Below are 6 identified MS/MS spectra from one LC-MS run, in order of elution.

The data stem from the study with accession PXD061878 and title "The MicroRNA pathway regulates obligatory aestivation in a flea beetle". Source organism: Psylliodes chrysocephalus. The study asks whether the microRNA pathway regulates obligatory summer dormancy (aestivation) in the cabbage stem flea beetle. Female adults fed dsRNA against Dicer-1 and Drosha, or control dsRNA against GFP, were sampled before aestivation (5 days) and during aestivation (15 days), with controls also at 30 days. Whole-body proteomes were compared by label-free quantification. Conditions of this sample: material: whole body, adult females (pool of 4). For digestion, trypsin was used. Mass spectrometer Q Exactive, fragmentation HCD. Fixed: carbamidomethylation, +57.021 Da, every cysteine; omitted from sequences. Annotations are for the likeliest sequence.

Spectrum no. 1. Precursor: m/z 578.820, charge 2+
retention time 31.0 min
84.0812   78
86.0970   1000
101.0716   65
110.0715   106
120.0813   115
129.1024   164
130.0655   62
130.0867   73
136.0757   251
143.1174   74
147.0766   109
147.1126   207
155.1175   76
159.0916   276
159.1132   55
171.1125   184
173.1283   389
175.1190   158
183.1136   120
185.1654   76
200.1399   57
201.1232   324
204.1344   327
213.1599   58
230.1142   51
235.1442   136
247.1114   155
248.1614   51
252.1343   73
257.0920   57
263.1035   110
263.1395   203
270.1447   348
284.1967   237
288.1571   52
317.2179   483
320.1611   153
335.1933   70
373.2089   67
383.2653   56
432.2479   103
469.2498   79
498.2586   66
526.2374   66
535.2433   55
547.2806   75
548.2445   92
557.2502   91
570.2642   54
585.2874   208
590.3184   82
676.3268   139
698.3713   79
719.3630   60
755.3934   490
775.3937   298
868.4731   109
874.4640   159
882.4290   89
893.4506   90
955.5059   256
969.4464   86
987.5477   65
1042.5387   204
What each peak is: 86.0970 [immonium L/I] | 755.3934 [y7] | 173.1283 [a2] | 270.1447 [b3-H2O] | 201.1232 [b2] | 955.5059 [y9] | 136.0757 [immonium Y] | 284.1967 [int. LGI] | 585.2874 [y5] | 147.1126 [y1] | 1042.5387 [y10] | 171.1125 [int. LG] | 129.1024 [y1-H2O] | 183.1136 [b2-H2O] | 868.4731 [y8] | 698.3713 [y6] | 469.2498 [y9-H2O 2+] | 84.0812 [immonium K-NH3] | 143.1174 [int. LG-CO] | 130.0867 [y1-NH3] | 335.1933 [y3] | 498.2586 [y4] | 288.1571 [b3] | 248.1614 [y2]
Hits:
1. ISSLGISYSTK isolated at M+1	high, 99%
PTMs: none
Organism: Psylliodes chrysocephalus

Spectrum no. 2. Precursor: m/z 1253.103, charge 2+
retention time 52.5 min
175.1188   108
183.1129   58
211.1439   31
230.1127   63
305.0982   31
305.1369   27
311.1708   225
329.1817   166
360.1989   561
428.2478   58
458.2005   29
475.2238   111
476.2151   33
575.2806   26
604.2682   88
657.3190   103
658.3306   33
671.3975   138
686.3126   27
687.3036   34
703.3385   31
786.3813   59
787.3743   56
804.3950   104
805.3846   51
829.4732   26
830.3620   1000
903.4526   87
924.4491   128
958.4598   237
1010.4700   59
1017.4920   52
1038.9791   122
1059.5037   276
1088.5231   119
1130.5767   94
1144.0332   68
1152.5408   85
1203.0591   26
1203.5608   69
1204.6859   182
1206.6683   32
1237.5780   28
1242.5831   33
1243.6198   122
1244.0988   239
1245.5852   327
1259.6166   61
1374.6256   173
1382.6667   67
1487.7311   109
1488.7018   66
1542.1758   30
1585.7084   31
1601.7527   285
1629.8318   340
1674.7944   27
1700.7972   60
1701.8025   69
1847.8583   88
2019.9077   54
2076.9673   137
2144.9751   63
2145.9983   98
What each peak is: 830.3620 [y8] | 360.1989 [y4] | 1245.5852 [y11] | 1601.7527 [y14] | 1059.5037 [y10] | 1244.0988 [precursor-NH3 2+] | 958.4598 [y9] | 311.1708 [b3-H2O] | 1374.6256 [y12] | 329.1817 [b3] | 2076.9673 [y19] | 924.4491 [y16 2+] | 1243.6198 [precursor-H2O 2+] | 1038.9791 [y19 2+] | 1088.5231 [y20 2+] | 475.2238 [y5] | 1487.7311 [y13] | 175.1188 [y1] | 804.3950 [b8] | 657.3190 [b7] | 1130.5767 [b11] | 604.2682 [y6] | 1847.8583 [y16] | 903.4526 [b9] | 1152.5408 [y21 2+] | 1203.5608 [y22 2+ isotope] | 1701.8025 [y15 isotope] | 1144.0332 [y21-NH3 2+] | 230.1127 [int. TQ] | 2144.9751 [b19] | 1259.6166 [b12] | 1700.7972 [y15] | 786.3813 [b8-H2O] | 1010.4700 [y18 2+] | 183.1129 [b2-H2O] | 428.2478 [b4] | 787.3743 [b8-NH3] | 2019.9077 [y18] | 1017.4920 [b10] | 476.2151 [int. DFVN] | 1242.5831 [b12-NH3] | 458.2005 [y5-NH3] | 1203.0591 [y22 2+]
Hits:
1. VTQVGGDFVNLEWTKPEEDGGAR isolated at M+1	high, 99%
PTMs: none
Organism: Psylliodes chrysocephalus

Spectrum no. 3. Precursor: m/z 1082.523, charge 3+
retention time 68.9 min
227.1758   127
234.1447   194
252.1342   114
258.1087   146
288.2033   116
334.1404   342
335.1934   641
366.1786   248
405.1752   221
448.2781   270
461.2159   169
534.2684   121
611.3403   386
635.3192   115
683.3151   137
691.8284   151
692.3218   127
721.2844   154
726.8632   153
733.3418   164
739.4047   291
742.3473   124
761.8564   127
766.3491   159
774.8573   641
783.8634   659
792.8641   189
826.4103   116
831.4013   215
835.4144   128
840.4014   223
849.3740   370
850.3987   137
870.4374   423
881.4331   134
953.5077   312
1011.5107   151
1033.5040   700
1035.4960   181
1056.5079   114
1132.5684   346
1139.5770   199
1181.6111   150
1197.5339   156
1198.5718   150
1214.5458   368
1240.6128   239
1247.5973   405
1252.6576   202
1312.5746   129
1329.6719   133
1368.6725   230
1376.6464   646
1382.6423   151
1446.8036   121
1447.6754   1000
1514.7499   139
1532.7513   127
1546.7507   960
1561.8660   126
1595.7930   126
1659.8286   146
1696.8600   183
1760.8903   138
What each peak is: 1447.6754 [y12] | 1546.7507 [y13] | 1033.5040 [y8] | 783.8634 [b16-H2O 2+] | 1376.6464 [y11] | 335.1934 [y3] | 870.4374 [y7] | 1247.5973 [y10] | 611.3403 [y5] | 849.3740 [b8] | 1214.5458 [b12] | 1132.5684 [y9] | 334.1404 [b3] | 739.4047 [y6] | 448.2781 [y4] | 366.1786 [int. PGPN] | 840.4014 [b17-H2O 2+] | 405.1752 [b4] | 234.1447 [y2] | 792.8641 [b16 2+] | 733.3418 [b15-H2O 2+] | 1197.5339 [b12-NH3] | 721.2844 [b7] | 691.8284 [b14 2+] | 1382.6423 [b14] | 258.1087 [int. GEA] | 1659.8286 [y14] | 1760.8903 [y15] | 683.3151 [b14-NH3 2+] | 742.3473 [b15 2+] | 534.2684 [int. PGPNPA] | 1056.5079 [b21 2+] | 252.1342 [int. PGP]
Hits:
1. FGEASNDKPGPNPATTIVAEDVYMQYITSK isolated at M+2	high, 99%
PTMs: none
Organism: Psylliodes chrysocephalus

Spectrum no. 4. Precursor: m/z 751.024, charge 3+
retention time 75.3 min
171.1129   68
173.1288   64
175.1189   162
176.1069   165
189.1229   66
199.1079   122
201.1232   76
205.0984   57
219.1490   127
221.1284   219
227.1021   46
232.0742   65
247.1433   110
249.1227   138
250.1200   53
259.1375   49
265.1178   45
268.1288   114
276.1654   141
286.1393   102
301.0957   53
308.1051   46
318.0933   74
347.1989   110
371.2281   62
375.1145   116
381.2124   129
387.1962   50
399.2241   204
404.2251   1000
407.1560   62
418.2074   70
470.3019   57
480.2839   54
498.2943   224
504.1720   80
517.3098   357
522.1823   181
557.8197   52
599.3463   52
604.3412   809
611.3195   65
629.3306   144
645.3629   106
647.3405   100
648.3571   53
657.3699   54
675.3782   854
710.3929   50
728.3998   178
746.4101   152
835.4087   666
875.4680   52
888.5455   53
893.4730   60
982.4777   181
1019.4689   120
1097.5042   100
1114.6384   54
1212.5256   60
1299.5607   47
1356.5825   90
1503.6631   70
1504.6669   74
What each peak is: 404.2251 [y4] | 675.3782 [y7] | 604.3412 [y6] | 835.4087 [y8] | 517.3098 [y5] | 498.2943 [int. PTSLV] | 221.1284 [a2] | 399.2241 [int. PTSL] | 982.4777 [y9] | 728.3998 [b7-H2O] | 175.1189 [y1] | 746.4101 [b7] | 629.3306 [b6-H2O] | 276.1654 [y2] | 249.1227 [b2] | 219.1490 [int. VF-CO] | 199.1079 [int. TP] | 375.1145 [int. GSDD] | 268.1288 [int. PTS-H2O] | 247.1433 [int. VF] | 645.3629 [int. PTSLVF] | 286.1393 [int. PTS] | 647.3405 [b6] | 1097.5042 [y10] | 1356.5825 [y13] | 201.1232 [int. SL] | 318.0933 [int. SDD] | 1504.6669 [y14 isotope] | 1503.6631 [y14] | 418.2074 [y8 2+] | 171.1129 [int. IG] | 232.0742 [int. CA] | 173.1288 [int. SL-CO] | 407.1560 [int. FGSD] | 1212.5256 [y11] | 893.4730 [b8] | 205.0984 [int. FG] | 657.3699 [y7-H2O] | 875.4680 [b8-H2O] | 387.1962 [y4-NH3] | 259.1375 [y2-NH3] | 1299.5607 [y12] | 308.1051 [int. FC]
Hits:
1. FTPTSLVFGSDDFCASIGATR isolated at M+2	high, 99%
PTMs: only the fixed ones
Organism: Psylliodes chrysocephalus

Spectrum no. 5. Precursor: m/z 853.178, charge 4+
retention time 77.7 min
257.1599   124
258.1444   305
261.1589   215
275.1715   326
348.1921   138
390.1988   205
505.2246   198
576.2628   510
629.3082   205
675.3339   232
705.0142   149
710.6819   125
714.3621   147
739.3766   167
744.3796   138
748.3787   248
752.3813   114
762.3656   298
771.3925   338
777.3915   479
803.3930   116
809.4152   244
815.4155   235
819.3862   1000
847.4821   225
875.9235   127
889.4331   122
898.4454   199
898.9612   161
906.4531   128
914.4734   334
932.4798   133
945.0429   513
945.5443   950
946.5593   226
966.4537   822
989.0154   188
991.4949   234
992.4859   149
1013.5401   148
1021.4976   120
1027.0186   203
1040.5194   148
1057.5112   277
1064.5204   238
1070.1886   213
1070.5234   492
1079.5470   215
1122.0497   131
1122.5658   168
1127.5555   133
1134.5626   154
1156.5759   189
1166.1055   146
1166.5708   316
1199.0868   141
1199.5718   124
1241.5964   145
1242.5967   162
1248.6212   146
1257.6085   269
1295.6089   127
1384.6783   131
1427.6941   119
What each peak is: 819.3862 [y8] | 966.4537 [y9] | 576.2628 [y5] | 1070.5234 [y29 3+ isotope] | 777.3915 [b21 3+] | 914.4734 [b9] | 275.1715 [y2] | 1166.5708 [y11] | 258.1444 [y2-NH3] | 762.3656 [y7] | 1257.6085 [b12] | 748.3787 [b20 3+] | 815.4155 [b8] | 991.4949 [y17 2+] | 675.3339 [y6] | 1079.5470 [y10] | 261.1589 [int. LF] | 1070.1886 [y29 3+] | 390.1988 [y3] | 629.3082 [b12 2+] | 1027.0186 [y18 2+] | 898.4454 [y16 2+] | 505.2246 [y4] | 1156.5759 [b21-H2O 2+] | 989.0154 [b18 2+] | 1013.5401 [b10] | 714.3621 [b14 2+] | 348.1921 [b3] | 744.3796 [b7] | 932.4798 [b17 2+] | 875.9235 [b16 2+] | 1295.6089 [y12] | 257.1599 [y2-H2O]
Hits:
1. TVFTGHTAVVEDVAWHLLHESLFGSVADDQK isolated at M+1	high, 99%
PTMs: none
Organism: Psylliodes chrysocephalus

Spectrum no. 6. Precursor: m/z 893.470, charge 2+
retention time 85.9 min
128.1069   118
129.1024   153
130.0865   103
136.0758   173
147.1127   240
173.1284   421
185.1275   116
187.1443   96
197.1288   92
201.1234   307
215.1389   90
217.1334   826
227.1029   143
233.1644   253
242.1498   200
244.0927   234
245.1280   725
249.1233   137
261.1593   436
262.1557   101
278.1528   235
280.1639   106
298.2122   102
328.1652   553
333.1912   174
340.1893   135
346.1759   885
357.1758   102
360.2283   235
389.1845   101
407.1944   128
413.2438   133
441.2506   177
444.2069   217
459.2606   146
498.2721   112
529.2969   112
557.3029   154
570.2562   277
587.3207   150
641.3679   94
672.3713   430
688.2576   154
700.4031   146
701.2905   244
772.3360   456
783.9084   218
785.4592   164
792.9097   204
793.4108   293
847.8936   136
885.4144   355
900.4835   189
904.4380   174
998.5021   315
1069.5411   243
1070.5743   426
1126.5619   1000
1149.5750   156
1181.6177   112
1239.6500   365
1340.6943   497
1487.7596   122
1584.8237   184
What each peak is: 1126.5619 [y10] | 346.1759 [int. TPF] | 217.1334 [int. PF-CO] | 245.1280 [int. PF] | 328.1652 [int. TPF-H2O] | 1340.6943 [y12] | 772.3360 [y6] | 173.1284 [a2] | 1239.6500 [y11] | 885.4144 [y7] | 998.5021 [y8] | 201.1234 [b2] | 793.4108 [y14 2+ isotope] | 570.2562 [y4] | 1069.5411 [y9] | 147.1127 [y1] | 278.1528 [y2] | 783.9084 [y14-H2O 2+] | 792.9097 [y14 2+] | 242.1498 [int. LGA] | 1584.8237 [y14] | 136.0758 [immonium Y] | 129.1024 [y1-H2O] | 587.3207 [int. PFTLGA] | 459.2606 [int. PFTL] | 249.1233 [int. FT] | 407.1944 [y3] | 1487.7596 [y13] | 185.1275 [int. AL] | 280.1639 [b3-H2O] | 130.0865 [y1-NH3] | 298.2122 [int. ALI] | 389.1845 [y3-H2O] | 187.1443 [int. TL-CO] | 641.3679 [b6-H2O] | 197.1288 [int. TL-H2O] | 215.1389 [int. TL]
Hits:
1. VTPFTLGALIAMYEMK isolated at M+1	high, 99%
PTMs: none
Organism: Psylliodes chrysocephalus